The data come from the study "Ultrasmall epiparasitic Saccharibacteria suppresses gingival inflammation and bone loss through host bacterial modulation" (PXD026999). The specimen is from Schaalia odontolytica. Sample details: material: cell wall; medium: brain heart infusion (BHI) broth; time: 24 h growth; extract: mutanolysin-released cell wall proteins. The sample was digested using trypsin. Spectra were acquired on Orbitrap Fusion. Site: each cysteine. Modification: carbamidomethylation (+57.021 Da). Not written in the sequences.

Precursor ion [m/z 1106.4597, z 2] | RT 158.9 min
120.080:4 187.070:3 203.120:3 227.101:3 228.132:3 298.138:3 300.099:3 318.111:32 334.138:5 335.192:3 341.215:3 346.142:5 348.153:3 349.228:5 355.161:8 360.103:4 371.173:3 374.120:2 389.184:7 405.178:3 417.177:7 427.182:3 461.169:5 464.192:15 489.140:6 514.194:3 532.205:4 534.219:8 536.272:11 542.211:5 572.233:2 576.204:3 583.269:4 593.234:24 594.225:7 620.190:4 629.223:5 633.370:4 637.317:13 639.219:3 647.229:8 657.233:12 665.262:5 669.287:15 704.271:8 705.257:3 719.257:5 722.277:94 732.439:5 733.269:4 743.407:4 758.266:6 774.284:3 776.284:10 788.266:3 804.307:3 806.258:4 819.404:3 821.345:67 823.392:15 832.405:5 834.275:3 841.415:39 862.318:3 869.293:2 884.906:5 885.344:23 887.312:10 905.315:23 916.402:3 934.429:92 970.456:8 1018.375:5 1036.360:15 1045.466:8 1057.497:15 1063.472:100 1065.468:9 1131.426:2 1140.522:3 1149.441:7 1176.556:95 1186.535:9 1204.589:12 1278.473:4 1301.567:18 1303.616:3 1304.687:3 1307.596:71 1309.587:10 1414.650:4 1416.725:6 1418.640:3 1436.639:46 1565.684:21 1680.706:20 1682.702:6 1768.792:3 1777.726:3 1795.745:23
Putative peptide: ADMVDDEEMLELVEEECR
Estimated confidence: very high
Mods: only the fixed ones; Calculated monoisotopic mass: 2210.9018 Da; Mass error: +1.4 ppm; Protein match: Elongation factor Tu (tuf, A0A0V8RY98); Position in protein: 140-157; Order taken from the database: A1-D2, E16-R18
Fragment ions:
- y3, 464.192
- y4, 593.234
- y5, 722.277
- y6, 821.345
- y7, 934.429
- y8, 1063.472
- y9, 1176.556
- y10, 1307.596
- y11, 1436.639
- y12, 1565.684
- y13, 1680.706
- y14, 1795.745
- b2, 187.070
- b3, 318.111
- b4, 417.177
- b5, 532.205
- b6, 647.229
- b8, 905.315
- b9, 1036.360
- b10, 1149.441
- y4-NH3, 576.204
- y5-H2O, 704.271
- y5-NH3, 705.257
- y8-H2O, 1045.466
- y11-H2O, 1418.640
- y14-H2O, 1777.726
- b3-H2O, 300.099
- b5-H2O, 514.194
- b6-H2O, 629.223
- b7-H2O, 758.266
- b8-H2O, 887.312
- b10-H2O, 1131.426
- a4, 389.184
- int. DMV, 346.142
- int. DDE, 360.103
- int. DEE, 374.120
- int. DMVD, 461.169